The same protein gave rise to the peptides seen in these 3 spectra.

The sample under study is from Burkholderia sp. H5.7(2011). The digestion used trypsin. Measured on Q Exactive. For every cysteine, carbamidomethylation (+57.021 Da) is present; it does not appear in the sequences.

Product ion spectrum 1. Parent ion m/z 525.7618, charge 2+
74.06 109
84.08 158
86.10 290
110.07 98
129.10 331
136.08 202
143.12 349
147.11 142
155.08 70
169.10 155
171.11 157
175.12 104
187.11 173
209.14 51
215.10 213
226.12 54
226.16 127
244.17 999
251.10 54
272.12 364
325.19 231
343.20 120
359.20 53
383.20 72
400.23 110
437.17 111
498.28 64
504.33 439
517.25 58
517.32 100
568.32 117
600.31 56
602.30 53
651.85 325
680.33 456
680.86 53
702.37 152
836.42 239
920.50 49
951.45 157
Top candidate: VDGVYSADPK
Probability correct: 0.99
Other possibilities: none in contention
Identified fragments: y2 (244.17), y6 (680.33), b3 (272.12), y1-H2O (129.10), y8 (836.42), b2 (215.10), immonium Y (136.08), a2 (187.11), immonium K-NH3 (84.08), y9 (951.45), y1 (147.11), y2-H2O (226.16), int(YSAD) (437.17), int(YS) (251.10), y3 (359.20)

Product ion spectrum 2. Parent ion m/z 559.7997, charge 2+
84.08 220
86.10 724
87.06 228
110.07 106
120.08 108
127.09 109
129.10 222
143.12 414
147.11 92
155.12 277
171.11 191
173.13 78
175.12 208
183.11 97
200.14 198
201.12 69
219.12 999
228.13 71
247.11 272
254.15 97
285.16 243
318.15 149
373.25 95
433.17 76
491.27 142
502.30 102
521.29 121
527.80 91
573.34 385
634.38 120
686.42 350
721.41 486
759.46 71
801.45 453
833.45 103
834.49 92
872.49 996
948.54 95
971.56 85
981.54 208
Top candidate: M[Oxidation]VADIAEVVR
Probability correct: 0.99
Other possibilities: none in contention
Identified fragments: a2 (219.12), y8 (872.49), immonium L/I (86.10), y7 (801.45), y5 (573.34), y6 (686.42), b2 (247.11), y1 (175.12), b3 (318.15), y4 (502.30), b3-CH4SO (254.15), b2-CH4SO (183.11), y3 (373.25), parent-CH4SO²⁺ (527.80), y9 (971.56), b4 (433.17)
Likely also present: GLNISITTTAK/2 at m/z 559.83, with y1 (147.11), b2 (171.11), b3 (285.16), y5 (521.29), y6 (634.38), y7 (721.41), y8 (834.49), y9 (948.54)

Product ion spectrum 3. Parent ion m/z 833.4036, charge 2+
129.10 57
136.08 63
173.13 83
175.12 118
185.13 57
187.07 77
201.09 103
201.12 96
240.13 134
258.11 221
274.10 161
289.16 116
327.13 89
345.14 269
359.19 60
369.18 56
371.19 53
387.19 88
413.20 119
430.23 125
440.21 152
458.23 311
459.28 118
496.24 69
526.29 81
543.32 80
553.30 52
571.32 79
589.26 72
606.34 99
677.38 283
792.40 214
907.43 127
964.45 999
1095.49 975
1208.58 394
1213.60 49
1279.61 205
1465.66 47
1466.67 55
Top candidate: LSGEALMGDDAFGINR
Probability correct: 0.99
Other possibilities: none in contention
Identified fragments: y9 (964.45), y10 (1095.49), y11 (1208.58), b5 (458.23), y6 (677.38), int(SGEA) (345.14), int(GEA) (258.11), y7 (792.40), y12 (1279.61), int(SGE) (274.10), b5-H2O (440.21), b3-H2O (240.13), y8 (907.43), a5 (430.23), y1 (175.12), y2 (289.16), int(EA) (201.09), y5 (606.34), b2 (201.12), b4 (387.19), a2 (173.13), int(GE) (187.07), a4 (359.19), int(AL) (185.13), b4-H2O (369.18), int(GEAL) (371.19), b6-H2O (553.30)

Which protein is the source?
Uridylate kinase (pyrH, A0A095DSH7, Burkholderia cepacia).

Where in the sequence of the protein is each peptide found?
LSGEALMGDDAFGINR (12-27), MVADIAEVVR (33-42), VDGVYSADPK (163-172).

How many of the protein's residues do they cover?
36 of 237 amino acid residues (15%).